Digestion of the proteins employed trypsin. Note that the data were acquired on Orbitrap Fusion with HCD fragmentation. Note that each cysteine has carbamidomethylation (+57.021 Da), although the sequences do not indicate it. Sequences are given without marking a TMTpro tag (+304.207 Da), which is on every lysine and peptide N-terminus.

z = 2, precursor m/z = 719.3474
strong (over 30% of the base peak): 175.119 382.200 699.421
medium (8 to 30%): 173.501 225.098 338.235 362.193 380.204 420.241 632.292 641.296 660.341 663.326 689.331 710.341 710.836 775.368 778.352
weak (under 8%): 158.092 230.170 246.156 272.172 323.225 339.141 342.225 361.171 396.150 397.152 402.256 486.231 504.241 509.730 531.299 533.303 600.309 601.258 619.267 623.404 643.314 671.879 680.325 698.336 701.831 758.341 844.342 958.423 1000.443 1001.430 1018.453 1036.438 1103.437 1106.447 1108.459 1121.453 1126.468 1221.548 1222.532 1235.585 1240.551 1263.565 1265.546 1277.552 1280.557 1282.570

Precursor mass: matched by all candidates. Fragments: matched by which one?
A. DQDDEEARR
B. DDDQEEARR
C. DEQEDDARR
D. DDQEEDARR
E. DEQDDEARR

Select A (DQDDEEARR).

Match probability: 0.99
Fragment annotation:
y1-NH3: 158.092
y1: 175.119
y3: 402.256
b1: 420.241
EEAR internal: 486.231
y8++: 509.730
y4: 531.299
b8++: 632.292
y5-NH3: 643.314
y5: 660.341
b3: 663.326
prec-H2O++: 710.341
prec-NH3++: 710.836
y6-NH3: 758.341
y6: 775.368
b4: 778.352
y8-H2O: 1000.443
y8-NH3: 1001.430
y8: 1018.453
b6: 1036.438
a8: 1235.585
b8: 1263.565